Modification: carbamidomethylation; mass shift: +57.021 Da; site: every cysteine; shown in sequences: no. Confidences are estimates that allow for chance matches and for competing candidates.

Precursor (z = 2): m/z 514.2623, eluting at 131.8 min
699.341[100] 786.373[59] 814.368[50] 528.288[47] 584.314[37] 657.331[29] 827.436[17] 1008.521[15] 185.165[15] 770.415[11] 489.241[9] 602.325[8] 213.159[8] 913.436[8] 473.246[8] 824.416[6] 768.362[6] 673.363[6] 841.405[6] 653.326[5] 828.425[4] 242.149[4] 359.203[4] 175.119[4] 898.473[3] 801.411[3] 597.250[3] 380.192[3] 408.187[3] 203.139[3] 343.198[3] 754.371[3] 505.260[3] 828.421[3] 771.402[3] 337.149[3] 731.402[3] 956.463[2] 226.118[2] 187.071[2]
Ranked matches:
- AGLEEPQAGR (confident)
Theoretical neutral mass: 1026.5094 Da
Precursor error: +0.6 ppm
Explained intensity: 30%
Bond coverage: 4 of 9
Precursor neutral mass: 1026.510 Da
Stretches of unproven order: A1-L3, P6-G9
Peak assignments:
699.341[100] [unknown] 786.373[59] [y7] 814.368[50] [unknown] 528.288[47] [y5] 584.314[37] [unknown] 657.331[29] [y6] 827.436[17] [unknown] 1008.521[15] [unknown] 185.165[15] [unknown] 770.415[11] [unknown] 489.241[9] [unknown] 602.325[8] [unknown] 213.159[8] [unknown] 913.436[8] [unknown] 473.246[8] [unknown] 824.416[6] [unknown] 768.362[6] [y7-H2O] 673.363[6] [unknown] 841.405[6] [unknown] 653.326[5] [unknown] 828.425[4] [unknown] 242.149[4] [b3] 359.203[4] [unknown] 175.119[4] [y1] 898.473[3] [unknown] 801.411[3] [unknown] 597.250[3] [unknown] 380.192[3] [unknown] 408.187[3] [unknown] 203.139[3] [unknown] 343.198[3] [unknown] 754.371[3] [unknown] 505.260[3] [p-H2O²⁺] 828.421[3] [unknown] 771.402[3] [unknown] 337.149[3] [unknown] 731.402[3] [unknown] 956.463[2] [unknown] 226.118[2] [unknown] 187.071[2] [unknown]

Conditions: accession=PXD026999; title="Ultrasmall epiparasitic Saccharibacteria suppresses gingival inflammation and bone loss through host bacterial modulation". The biological material was derived from Schaalia odontolytica. Conditions of this sample: material: cell wall; medium: brain heart infusion (BHI) broth; time: 24 h growth; extract: mutanolysin-released cell wall proteins. Digestion protease: trypsin. The mass spectrometer was Orbitrap Fusion.